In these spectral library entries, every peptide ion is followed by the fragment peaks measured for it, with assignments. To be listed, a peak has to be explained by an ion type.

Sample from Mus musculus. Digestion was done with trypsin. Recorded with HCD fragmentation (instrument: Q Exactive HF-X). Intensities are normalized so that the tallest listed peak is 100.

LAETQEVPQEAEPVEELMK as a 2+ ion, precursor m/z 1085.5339
185.1289: 3 (b2)
230.1138: 5 (int TQ)
258.1094: 4 (int QE)
314.1716: 4 (b3)
341.1475: 3 (int ETQ-H2O)
357.1759: 5 (int QEV)
359.1574: 8 (int ETQ)
415.2197: 4 (b4)
458.2224: 4 (int TQEV)
525.2677: 4 (b5-H2O)
543.2771: 5 (b5)
555.2405: 5 (int PQEAE)
649.3248: 3 (y5)
654.3121: 7 (b6-H2O)
655.2992: 4 (b6-NH3)
672.3212: 16 (b6)
700.3461: 5 (y12++)
743.3909: 4 (a7)
753.3817: 10 (b7-H2O)
754.3652: 4 (b7-NH3)
771.3885: 16 (b7)
845.4437: 21 (y7)
1045.5276: 6 (y9)
1174.5688: 4 (y10)
1399.6796: 100 (y12)
1498.7491: 9 (y13)
ID confidence: high

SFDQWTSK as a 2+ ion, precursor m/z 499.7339
101.0717: 5 (immonium Q)
120.0811: 25 (immonium F)
129.1025: 81 (y1-H2O)
130.0865: 50 (y1-NH3)
147.1130: 77 (y1)
159.0918: 5 (immonium W)
207.1130: 100 (a2)
234.1449: 9 (y2)
235.1080: 13 (b2)
335.1937: 11 (y3)
521.2726: 11 (y4)
632.3055: 5 (y5-NH3)
649.3336: 9 (y5)
747.3337: 7 (y6-NH3)
764.3583: 44 (y6)
ID confidence: high

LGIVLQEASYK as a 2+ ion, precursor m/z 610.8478
101.0714: 20 (immonium Q)
102.0555: 10 (immonium E)
129.1025: 50 (y1-H2O)
130.0864: 10 (y1-NH3)
136.0759: 30 (immonium Y)
143.1180: 12 (a2)
147.1130: 20 (y1)
171.1131: 21 (b2)
185.1652: 22 (int IV-CO)
213.1600: 13 (int IV)
270.1811: 14 (int GIV)
284.1972: 52 (b3)
310.1765: 7 (y2)
355.2711: 17 (a4)
383.2654: 20 (b4)
397.2059: 15 (y3)
468.2458: 16 (y4)
597.2892: 22 (y5)
707.3386: 6 (y6-H2O)
708.3221: 13 (y6-NH3)
725.3465: 44 (y6)
838.4310: 100 (y7)
937.4999: 77 (y8)
1107.6067: 24 (y10)
ID confidence: high

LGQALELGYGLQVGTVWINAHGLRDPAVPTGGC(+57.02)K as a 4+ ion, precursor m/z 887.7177
101.0713: 28 (immonium Q)
110.0716: 10 (immonium H)
129.1028: 9 (y1-H2O)
136.0757: 16 (immonium Y)
143.1183: 11 (a2)
159.0925: 14 (immonium W)
171.1134: 15 (b2)
185.1292: 9 (int AL)
257.1245: 10 (int GQA)
278.1142: 11 (int GYG)
299.1721: 40 (b3)
370.2092: 26 (b4)
391.1982: 10 (int LGYG)
455.2997: 10 (a5)
483.2926: 13 (b5)
595.3163: 8 (b6-NH3)
612.3356: 19 (b6)
619.2878: 25 (y6)
725.4191: 11 (b7)
825.4187: 19 (y16++)
868.4588: 8 (y25+++)
881.9478: 22 (y17++)
941.8119: 10 (y27+++)
942.1486: 23 (y27+++ iso1)
974.9948: 55 (y18++)
979.4972: 14 (y28+++)
1002.5103: 19 (b10)
1024.5281: 28 (y19++)
1075.0481: 15 (y20++)
1095.0593: 14 (y21-NH3++)
1103.5675: 100 (y21++)
1153.1061: 41 (y22++)
1208.6198: 10 (y23-NH3++)
1217.1307: 19 (y23++)
1302.1791: 11 (y25++)
ID confidence: high